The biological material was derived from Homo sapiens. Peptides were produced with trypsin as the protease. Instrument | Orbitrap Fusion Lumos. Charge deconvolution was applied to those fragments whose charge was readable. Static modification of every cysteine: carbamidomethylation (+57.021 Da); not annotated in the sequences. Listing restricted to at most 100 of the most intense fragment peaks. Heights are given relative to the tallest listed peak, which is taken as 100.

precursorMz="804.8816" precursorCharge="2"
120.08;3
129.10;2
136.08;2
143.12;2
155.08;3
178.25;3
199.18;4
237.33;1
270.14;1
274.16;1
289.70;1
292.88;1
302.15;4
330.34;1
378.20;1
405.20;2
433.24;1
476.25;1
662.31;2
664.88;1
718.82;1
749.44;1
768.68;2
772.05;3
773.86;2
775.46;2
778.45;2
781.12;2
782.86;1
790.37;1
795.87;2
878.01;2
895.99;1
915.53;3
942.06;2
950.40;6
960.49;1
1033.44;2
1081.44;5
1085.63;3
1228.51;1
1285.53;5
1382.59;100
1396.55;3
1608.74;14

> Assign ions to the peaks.
  433.24 y3
  662.31 y6
  790.37 y7
  950.40 y8
  1081.44 y9
  1228.51 y10
  1285.53 y11
  1382.59 y12
  199.18 a2
  155.08 internal-PG
  302.15 internal-PGF
  120.08 imm(F)

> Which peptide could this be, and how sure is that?
IIPGFMCQGGDFTR[+10.0083], secure, 99%